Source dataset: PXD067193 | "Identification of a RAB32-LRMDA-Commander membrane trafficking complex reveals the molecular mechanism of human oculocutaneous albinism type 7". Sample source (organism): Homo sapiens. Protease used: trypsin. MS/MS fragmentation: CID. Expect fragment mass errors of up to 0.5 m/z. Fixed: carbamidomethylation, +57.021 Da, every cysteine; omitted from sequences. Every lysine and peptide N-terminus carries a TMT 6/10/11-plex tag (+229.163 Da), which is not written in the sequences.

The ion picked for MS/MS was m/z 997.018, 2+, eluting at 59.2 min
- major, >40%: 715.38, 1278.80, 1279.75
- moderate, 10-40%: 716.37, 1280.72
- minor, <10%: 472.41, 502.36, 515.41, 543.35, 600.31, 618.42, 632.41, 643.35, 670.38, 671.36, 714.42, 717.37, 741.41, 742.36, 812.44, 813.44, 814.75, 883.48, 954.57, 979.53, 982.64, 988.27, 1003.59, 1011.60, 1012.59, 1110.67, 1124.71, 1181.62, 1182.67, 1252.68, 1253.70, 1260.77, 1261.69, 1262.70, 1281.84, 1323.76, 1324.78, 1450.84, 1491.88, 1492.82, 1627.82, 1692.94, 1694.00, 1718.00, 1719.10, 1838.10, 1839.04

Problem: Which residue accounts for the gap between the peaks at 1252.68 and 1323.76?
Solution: That is a gap of 71.08, so it matches alanine (A) (residue mass 71.04).

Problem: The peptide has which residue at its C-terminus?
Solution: Arginine, i.e. R.

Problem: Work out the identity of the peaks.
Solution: y6 at 670.38, y7 at 741.41, y9 at 883.48, y14 at 1278.80, b6 at 600.31, b7 at 715.38, b14 at 1252.68, b15 at 1323.76, b7 13C at 716.37, y7 13C at 742.36, b14 13C at 1253.70, y14 13C at 1279.75, b15 13C at 1324.78

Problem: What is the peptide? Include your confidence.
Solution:
- AGGGAGDPGLGAAAAPAPETR (prob. 99%)